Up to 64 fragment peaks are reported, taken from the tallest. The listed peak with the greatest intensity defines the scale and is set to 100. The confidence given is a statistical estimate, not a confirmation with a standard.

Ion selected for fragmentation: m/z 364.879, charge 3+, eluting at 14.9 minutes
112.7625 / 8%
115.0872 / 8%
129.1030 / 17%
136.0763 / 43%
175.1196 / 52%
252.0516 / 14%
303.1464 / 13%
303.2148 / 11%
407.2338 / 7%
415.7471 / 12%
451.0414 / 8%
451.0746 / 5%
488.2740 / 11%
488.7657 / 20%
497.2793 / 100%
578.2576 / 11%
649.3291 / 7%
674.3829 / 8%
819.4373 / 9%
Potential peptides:
* VYREELKR - confident, 99%
Elemental formula: C48H81N15O14
Calculated mass: 1091.6087 Da
Bonds covered: 5 of 7
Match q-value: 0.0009
Protein match: Annexin A1 (ANXA1, P04083)
Location: 155-162
Protein's organism: Homo sapiens
Observed mass: 1091.615 Da
Identified fragments:
- y1, 175.1196
- y2, 303.2148
- y5, 674.3829
- y6^2, 415.7471
- y7^2, 497.2793
- y6-NH3^2, 407.2338
- y7-H2O^2, 488.2740
- y7-NH3^2, 488.7657
- internal-YREE, 578.2576
- immonium Y, 136.0763

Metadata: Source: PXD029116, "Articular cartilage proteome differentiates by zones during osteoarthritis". Biological source: Homo sapiens. Sample details: material: articular cartilage; extract: deep zone. The protease here was trypsin. Spectra were acquired on Q Exactive.